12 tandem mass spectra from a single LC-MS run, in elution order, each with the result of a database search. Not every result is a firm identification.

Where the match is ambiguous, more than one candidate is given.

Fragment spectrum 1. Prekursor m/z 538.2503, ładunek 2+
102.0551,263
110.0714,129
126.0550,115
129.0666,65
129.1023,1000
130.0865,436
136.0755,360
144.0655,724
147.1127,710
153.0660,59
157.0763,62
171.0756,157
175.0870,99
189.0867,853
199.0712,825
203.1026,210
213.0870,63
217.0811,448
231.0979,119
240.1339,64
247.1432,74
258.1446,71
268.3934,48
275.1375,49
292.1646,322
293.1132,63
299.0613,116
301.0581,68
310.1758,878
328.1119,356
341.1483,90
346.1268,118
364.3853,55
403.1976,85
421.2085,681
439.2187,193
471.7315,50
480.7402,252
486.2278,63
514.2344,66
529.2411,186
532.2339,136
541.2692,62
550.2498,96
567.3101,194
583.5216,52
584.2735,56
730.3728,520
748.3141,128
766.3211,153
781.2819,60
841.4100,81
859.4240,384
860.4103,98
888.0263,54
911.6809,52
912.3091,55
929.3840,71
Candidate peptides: {"DTEYKEYK": "99%"}
Elemental formula: C48H70N10O18
Share of listed intensity explained: 79%
What each peak is:
* 102.0551 = Imm-E
* 129.1023 = y1-H2O
* 130.0865 = y1-NH3
* 136.0755 = Imm-Y
* 147.1127 = y1
* 189.0867 = a2
* 199.0712 = b2-H2O
* 203.1026 = TE-CO internal
* 213.0870 = TE-H2O internal
* 217.0811 = b2
* 231.0979 = TE internal
* 240.1339 = KE-H2O internal
* 258.1446 = KE internal
* 292.1646 = y2-H2O
* 293.1132 = EY internal
* 310.1758 = y2
* 328.1119 = b3-H2O
* 346.1268 = b3
* 421.2085 = y3-H2O
* 439.2187 = y3
* 471.7315 = y7-H2O^2
* 480.7402 = y7^2
* 529.2411 = precursor-H2O^2
* 550.2498 = EYKE internal
* 567.3101 = y4
* 584.2735 = YKEY internal
* 730.3728 = y5
* 748.3141 = b6-H2O
* 766.3211 = b6
* 841.4100 = y6-H2O
* 859.4240 = y6
* 929.3840 = b7

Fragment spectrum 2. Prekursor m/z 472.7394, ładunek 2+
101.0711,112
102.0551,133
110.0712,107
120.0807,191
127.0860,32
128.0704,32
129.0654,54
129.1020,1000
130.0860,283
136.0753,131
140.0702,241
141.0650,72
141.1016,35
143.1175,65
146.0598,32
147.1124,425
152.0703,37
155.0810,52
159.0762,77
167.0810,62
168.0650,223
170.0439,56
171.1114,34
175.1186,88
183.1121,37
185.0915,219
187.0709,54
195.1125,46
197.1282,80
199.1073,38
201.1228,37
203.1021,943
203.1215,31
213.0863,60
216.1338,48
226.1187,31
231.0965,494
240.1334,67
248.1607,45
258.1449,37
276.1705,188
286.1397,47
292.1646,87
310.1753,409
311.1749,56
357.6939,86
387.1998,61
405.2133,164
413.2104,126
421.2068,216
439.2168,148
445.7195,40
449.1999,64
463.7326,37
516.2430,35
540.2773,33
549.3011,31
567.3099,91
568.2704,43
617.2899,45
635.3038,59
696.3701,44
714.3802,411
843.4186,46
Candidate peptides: {"TEFKEYK": "99%"}
Elemental formula: C44H65N9O14
Share of listed intensity explained: 72%
Source protein: Apolipoprotein A-I (APOA1, B5XBH3)
Residues: 57-63
What each peak is:
* 102.0551 = Imm-E
* 120.0807 = Imm-F
* 129.1020 = y1-H2O
* 130.0860 = y1-NH3
* 136.0753 = Imm-Y
* 147.1124 = y1
* 203.1021 = a2
* 213.0863 = b2-H2O
* 231.0965 = b2
* 240.1334 = KE-H2O internal
* 258.1449 = KE internal
* 276.1705 = FK internal
* 292.1646 = y2-H2O
* 310.1753 = y2
* 357.6939 = y5^2
* 387.1998 = EFK-H2O internal
* 405.2133 = EFK internal
* 413.2104 = y6-H2O^2
* 421.2068 = y3-H2O
* 439.2168 = y3
* 463.7326 = precursor-H2O^2
* 549.3011 = y4-H2O
* 567.3099 = y4
* 617.2899 = b5-H2O
* 635.3038 = b5
* 696.3701 = y5-H2O
* 714.3802 = y5
* 843.4186 = y6

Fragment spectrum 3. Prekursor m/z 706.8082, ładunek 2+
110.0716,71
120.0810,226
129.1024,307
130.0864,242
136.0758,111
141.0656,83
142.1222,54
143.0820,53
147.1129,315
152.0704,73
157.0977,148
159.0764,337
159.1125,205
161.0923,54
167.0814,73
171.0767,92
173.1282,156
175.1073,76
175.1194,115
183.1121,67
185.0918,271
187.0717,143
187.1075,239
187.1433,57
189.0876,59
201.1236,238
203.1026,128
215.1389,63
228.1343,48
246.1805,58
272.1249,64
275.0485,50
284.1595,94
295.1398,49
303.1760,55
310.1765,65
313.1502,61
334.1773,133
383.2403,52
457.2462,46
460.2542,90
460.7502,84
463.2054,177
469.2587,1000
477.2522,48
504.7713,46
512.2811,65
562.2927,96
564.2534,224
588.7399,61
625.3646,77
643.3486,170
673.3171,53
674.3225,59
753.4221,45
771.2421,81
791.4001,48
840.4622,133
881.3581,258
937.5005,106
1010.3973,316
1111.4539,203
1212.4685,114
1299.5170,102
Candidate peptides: {"ISTTEN[Ammonia-loss]GYTC[Carbamidomethyl]QR": "70%"}
What each peak is:
* 136.0758 = Imm-Y
* 173.1282 = a2
* 175.1194 = y1
* 183.1121 = b2-H2O
* 201.1236 = b2
* 284.1595 = b3-H2O
* 303.1760 = y2
* 463.2054 = y3
* 564.2534 = y4
* 881.3581 = y7
* 1010.3973 = y8
* 1111.4539 = y9
* 1299.5170 = y11

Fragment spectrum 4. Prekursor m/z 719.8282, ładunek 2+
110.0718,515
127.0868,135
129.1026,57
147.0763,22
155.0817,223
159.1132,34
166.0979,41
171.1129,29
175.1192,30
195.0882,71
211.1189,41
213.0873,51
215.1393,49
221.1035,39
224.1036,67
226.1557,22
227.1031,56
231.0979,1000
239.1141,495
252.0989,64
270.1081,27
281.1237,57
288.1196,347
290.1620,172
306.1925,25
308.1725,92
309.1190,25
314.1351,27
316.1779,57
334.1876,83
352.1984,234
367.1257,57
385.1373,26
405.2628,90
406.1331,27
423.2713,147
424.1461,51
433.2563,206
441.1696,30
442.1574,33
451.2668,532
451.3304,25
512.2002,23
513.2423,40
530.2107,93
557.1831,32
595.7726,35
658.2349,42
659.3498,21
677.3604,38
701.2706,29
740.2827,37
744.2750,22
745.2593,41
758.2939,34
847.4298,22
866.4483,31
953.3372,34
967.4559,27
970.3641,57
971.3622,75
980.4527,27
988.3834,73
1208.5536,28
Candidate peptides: {"HTIVPESTDGNGPD": "99%"}
Elemental formula: C59H91N17O25
Share of listed intensity explained: 77%
What each peak is:
* 110.0718 = Imm-H
* 127.0868 = GP-CO internal
* 155.0817 = GP internal
* 211.1189 = a2
* 213.0873 = y2-H2O
* 215.1393 = TI internal
* 221.1035 = b2-H2O
* 227.1031 = PE internal
* 231.0979 = y2
* 239.1141 = b2
* 270.1081 = y3-H2O
* 288.1196 = y3
* 314.1351 = PES internal
* 334.1876 = b3-H2O
* 352.1984 = b3
* 385.1373 = y4-NH3
* 423.2713 = a4
* 433.2563 = b4-H2O
* 441.1696 = y5-H2O
* 442.1574 = y5-NH3
* 451.2668 = b4
* 530.2107 = PESTD internal
* 557.1831 = y6-NH3
* 595.7726 = b12-H2O^2
* 658.2349 = y7-NH3
* 659.3498 = b6-H2O
* 677.3604 = b6
* 744.2750 = y8-H2O
* 745.2593 = y8-NH3
* 847.4298 = b8-H2O
* 971.3622 = y10-NH3
* 988.3834 = y10
* 1208.5536 = b12

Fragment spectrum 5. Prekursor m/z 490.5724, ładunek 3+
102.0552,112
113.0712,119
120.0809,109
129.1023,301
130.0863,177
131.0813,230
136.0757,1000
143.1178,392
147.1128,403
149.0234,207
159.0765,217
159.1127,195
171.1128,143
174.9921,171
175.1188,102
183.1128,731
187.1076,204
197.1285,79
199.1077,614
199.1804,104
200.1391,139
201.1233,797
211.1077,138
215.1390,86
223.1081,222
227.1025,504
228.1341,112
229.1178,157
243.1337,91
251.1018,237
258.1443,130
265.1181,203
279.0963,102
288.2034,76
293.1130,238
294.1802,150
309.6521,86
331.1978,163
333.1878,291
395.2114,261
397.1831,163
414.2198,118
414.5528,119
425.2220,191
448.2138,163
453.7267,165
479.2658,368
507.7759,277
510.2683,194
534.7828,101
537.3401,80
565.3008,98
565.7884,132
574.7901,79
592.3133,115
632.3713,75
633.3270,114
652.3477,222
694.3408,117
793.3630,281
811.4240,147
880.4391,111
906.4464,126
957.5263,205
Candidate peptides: {"ASYELLC[Carbamidomethyl]K[Carbamidomethyl]DGTR": "75%"}
What each peak is:
* 102.0552 = Imm-E
* 131.0813 = a2
* 136.0757 = Imm-Y
* 159.0765 = b2
* 175.1188 = y1
* 333.1878 = y3
* 397.1831 = y6^2
* 448.2138 = y4
* 453.7267 = y7^2
* 510.2683 = y8^2
* 565.7884 = y9-H2O^2
* 574.7901 = y9^2
* 633.3270 = y5
* 793.3630 = y6
* 906.4464 = y7

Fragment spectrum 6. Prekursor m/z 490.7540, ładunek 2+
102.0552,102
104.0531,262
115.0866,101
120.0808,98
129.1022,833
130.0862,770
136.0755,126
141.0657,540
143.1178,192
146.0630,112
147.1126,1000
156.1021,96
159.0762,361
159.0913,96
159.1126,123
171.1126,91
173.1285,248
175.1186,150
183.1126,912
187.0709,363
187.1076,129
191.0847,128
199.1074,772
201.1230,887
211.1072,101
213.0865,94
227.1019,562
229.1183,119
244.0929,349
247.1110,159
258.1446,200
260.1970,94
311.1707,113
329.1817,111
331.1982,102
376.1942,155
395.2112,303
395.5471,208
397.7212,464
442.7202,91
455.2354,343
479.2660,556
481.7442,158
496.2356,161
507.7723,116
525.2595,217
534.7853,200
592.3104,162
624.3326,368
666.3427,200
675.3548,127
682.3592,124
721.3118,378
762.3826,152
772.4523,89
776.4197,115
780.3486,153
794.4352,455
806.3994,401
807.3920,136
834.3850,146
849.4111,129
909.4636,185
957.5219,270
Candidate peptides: {"ADGLVENLK with a sodium ion in place of a proton (+21.982 Da) (unlocalised)": "90%"}
What each peak is:
* 129.1022 = y1-H2O
* 130.0862 = y1-NH3
* 147.1126 = y1
* 159.0762 = a2
* 187.0709 = b2
* 244.0929 = b3
* 260.1970 = y2
* 397.7212 = y7^2
* 455.2354 = y8^2
* 481.7442 = precursor-H2O^2
* 525.2595 = y4
* 624.3326 = y5
* 721.3118 = b7
* 776.4197 = y7-H2O
* 794.4352 = y7
* 806.3994 = a8
* 834.3850 = b8
* 909.4636 = y8

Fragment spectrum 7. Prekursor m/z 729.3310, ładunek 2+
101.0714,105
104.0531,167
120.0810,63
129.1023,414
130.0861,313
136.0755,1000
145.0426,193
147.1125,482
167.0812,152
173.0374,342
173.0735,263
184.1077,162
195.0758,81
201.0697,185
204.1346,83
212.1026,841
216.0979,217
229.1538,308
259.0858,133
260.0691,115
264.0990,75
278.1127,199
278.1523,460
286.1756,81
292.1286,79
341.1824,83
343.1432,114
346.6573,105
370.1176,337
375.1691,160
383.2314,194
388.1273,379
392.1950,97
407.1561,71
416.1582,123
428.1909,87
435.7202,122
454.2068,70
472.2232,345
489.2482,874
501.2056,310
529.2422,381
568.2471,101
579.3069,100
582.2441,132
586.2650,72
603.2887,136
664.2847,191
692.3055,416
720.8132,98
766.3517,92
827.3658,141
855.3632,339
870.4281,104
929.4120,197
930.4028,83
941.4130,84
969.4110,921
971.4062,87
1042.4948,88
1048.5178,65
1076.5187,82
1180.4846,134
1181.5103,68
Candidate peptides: {"M[Oxidation]AS[Dehydrated]QIYYNPNMK": "65%"}
What each peak is:
* 101.0714 = Imm-Q
* 104.0531 = Imm-M
* 129.1023 = y1-H2O
* 130.0861 = y1-NH3
* 136.0755 = Imm-Y
* 147.1125 = y1
* 184.1077 = NP-CO internal
* 201.0697 = b2-H2O
* 212.1026 = NP internal
* 278.1127 = YN internal
* 278.1523 = y2
* 343.1432 = PNM internal
* 375.1691 = y3-NH3
* 392.1950 = y3
* 416.1582 = b4
* 472.2232 = y4-NH3
* 489.2482 = y4
* 529.2422 = b5
* 586.2650 = y5-NH3
* 603.2887 = y5
* 692.3055 = b6
* 720.8132 = precursor-NH3^2
* 766.3517 = y6
* 855.3632 = b7
* 929.4120 = y7
* 941.4130 = a8
* 969.4110 = b8
* 1042.4948 = y8

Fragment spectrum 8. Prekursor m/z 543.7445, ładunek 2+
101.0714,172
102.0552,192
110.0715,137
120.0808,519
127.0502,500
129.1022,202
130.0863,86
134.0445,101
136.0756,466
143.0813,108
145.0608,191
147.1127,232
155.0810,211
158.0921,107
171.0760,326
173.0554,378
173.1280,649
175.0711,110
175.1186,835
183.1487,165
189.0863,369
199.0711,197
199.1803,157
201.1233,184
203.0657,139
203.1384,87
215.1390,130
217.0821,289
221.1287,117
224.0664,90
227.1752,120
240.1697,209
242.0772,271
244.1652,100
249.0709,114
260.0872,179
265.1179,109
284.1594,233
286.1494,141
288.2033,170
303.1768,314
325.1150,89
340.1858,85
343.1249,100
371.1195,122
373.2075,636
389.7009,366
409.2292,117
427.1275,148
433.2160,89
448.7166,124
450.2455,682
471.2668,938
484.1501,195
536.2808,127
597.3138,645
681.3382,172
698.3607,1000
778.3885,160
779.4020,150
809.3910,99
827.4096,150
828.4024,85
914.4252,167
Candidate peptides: {"GDSETFFQR": "99%"}
Elemental formula: C47H67N13O17
Share of listed intensity explained: 40%
Source protein: ferroxidase (cp, A0A1S3KL83)
Residues: 445-453
What each peak is:
* 101.0714 = Imm-Q
* 102.0552 = Imm-E
* 120.0808 = Imm-F
* 145.0608 = a2
* 158.0921 = y1-NH3
* 173.0554 = b2
* 175.1186 = y1
* 242.0772 = b3-H2O
* 260.0872 = b3
* 286.1494 = y2-NH3
* 303.1768 = y2
* 371.1195 = b4-H2O
* 433.2160 = y3-NH3
* 448.7166 = y7-H2O^2
* 450.2455 = y3
* 597.3138 = y4
* 681.3382 = y5-NH3
* 698.3607 = y5
* 809.3910 = y6-H2O
* 827.4096 = y6

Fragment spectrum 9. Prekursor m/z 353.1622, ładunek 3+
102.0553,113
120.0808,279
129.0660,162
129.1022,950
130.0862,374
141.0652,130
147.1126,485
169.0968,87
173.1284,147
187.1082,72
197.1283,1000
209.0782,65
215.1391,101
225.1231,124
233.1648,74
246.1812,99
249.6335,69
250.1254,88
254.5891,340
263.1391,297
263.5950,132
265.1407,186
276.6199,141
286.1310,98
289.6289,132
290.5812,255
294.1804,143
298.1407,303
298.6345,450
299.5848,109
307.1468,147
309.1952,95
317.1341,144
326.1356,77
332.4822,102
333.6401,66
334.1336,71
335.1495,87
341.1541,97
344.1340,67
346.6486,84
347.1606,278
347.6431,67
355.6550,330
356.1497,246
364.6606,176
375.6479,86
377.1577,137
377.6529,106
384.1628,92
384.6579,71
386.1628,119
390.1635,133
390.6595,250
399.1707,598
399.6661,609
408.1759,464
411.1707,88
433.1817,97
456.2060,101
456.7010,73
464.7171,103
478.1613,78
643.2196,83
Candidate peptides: {"ELSDDLTVK and a calcium ion in place of two protons (+37.947 Da), position not fixed by the fragments": "90%"}
Source protein: Apolipoprotein C-I (apoc1, A0A1S3N6L4)
Residues: 40-48
What each peak is:
* 102.0553 = a1
* 129.1022 = y1-H2O
* 130.0862 = y1-NH3
* 147.1126 = y1
* 215.1391 = a2
* 225.1231 = b2-H2O
* 246.1812 = y2
* 298.1407 = y5-H2O^2
* 298.6345 = y5-NH3^2
* 307.1468 = y5^2
* 347.1606 = precursor-H2O^3
* 355.6550 = y6-H2O^2
* 356.1497 = y6-NH3^2
* 364.6606 = y6^2
* 399.1707 = y7-H2O^2
* 399.6661 = y7-NH3^2
* 408.1759 = y7^2
* 456.2060 = y8-NH3^2
* 464.7171 = y8^2

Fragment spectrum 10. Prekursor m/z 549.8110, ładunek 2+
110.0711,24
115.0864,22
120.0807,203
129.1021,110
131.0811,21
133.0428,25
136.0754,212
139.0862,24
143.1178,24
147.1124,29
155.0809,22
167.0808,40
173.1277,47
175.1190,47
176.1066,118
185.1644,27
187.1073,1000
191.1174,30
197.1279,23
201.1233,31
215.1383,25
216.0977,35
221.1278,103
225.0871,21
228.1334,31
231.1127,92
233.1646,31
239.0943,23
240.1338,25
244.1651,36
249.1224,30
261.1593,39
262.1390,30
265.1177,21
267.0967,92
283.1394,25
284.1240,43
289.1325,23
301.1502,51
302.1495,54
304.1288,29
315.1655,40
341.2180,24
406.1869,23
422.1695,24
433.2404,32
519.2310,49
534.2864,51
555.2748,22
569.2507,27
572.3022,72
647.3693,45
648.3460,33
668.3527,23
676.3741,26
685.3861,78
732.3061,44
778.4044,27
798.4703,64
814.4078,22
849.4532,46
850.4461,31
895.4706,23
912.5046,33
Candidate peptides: {"KETNVLLNPA": "75%"}
What each peak is:
* 187.1073 = y2
* 240.1338 = b2-H2O
* 283.1394 = y3-H2O
* 284.1240 = y3-NH3
* 301.1502 = y3
* 315.1655 = TNV internal
* 341.2180 = LLN internal
* 555.2748 = b5-NH3
* 572.3022 = b5
* 685.3861 = b6
* 798.4703 = b7
* 912.5046 = b8

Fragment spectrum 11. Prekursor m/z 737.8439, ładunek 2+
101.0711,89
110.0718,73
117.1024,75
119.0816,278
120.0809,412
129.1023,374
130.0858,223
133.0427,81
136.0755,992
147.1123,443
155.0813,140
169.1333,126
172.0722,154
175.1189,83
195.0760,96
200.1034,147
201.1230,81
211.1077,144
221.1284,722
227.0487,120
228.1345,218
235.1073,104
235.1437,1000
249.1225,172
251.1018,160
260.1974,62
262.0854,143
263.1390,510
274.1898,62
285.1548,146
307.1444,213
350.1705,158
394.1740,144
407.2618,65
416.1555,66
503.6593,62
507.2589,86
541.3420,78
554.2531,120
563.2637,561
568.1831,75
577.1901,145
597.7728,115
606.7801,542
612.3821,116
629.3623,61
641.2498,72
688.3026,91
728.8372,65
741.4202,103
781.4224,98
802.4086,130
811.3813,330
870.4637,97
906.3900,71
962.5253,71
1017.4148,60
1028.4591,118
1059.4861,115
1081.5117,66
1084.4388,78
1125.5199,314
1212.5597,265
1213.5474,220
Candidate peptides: {"VYSPGDEVVLSC[Carbamidomethyl]K and a sodium ion in place of a proton (+21.982 Da), position not fixed by the fragments": "90%"}
Source protein: Beta-2-glycoprotein 1 (APOH, C0H7U1)
Residues: 42-54
What each peak is:
* 129.1023 = y1-H2O
* 130.0858 = y1-NH3
* 133.0427 = Imm-C(cam)
* 136.0755 = Imm-Y
* 147.1123 = y1
* 155.0813 = PG internal
* 201.1230 = LS internal
* 235.1437 = a2
* 251.1018 = YS internal
* 263.1390 = b2
* 307.1444 = y2
* 350.1705 = b3
* 394.1740 = y3
* 507.2589 = y4
* 554.2531 = y10-H2O^2
* 563.2637 = y10^2
* 597.7728 = y11-H2O^2
* 606.7801 = y11^2
* 641.2498 = b6
* 688.3026 = y12^2
* 728.8372 = precursor-H2O^2
* 1028.4591 = y9
* 1081.5117 = b10
* 1125.5199 = y10
* 1212.5597 = y11

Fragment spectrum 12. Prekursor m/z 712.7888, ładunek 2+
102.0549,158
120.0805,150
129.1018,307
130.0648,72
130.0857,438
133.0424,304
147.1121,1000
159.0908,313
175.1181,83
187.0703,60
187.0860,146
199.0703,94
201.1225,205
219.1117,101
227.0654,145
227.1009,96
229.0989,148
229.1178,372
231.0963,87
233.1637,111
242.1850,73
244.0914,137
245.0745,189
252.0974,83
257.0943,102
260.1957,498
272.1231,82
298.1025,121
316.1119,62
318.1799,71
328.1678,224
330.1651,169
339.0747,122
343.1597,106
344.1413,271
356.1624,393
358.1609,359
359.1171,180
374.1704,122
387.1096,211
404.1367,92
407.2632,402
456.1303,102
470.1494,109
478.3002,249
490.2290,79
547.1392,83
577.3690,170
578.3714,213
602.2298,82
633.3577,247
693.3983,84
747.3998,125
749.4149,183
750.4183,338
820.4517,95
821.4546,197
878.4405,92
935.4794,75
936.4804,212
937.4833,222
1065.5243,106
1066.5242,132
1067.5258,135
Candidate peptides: {"C[Pyro-carbamidomethyl]GWC[Carbamidomethyl]MNPEFLK": "40%"}
What each peak is:
* 102.0549 = Imm-E
* 120.0805 = Imm-F
* 129.1018 = y1-H2O
* 130.0857 = y1-NH3
* 133.0424 = Imm-C(cam)
* 147.1121 = y1
* 159.0908 = Imm-W
* 242.1850 = y2-H2O
* 260.1957 = y2
* 359.1171 = a3
* 374.1704 = PEF internal
* 387.1096 = b3
* 404.1367 = GWC[Carbamidomethyl] internal
* 407.2632 = y3
* 547.1392 = b4
* 633.3577 = y5
* 747.3998 = y6
* 878.4405 = y7

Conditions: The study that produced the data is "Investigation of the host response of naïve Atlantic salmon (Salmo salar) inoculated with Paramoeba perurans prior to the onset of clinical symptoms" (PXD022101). This one is from Salmo salar. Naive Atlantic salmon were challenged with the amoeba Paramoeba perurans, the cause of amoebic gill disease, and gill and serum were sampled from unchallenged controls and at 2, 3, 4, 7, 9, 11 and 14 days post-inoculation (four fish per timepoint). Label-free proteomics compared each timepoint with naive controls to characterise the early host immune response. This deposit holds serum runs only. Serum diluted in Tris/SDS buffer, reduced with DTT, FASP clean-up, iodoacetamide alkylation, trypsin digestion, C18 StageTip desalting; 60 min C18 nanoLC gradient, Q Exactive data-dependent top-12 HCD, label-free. Recorded for this sample: material: blood serum. Digestion: trypsin. Data were collected with HCD fragmentation on Q Exactive.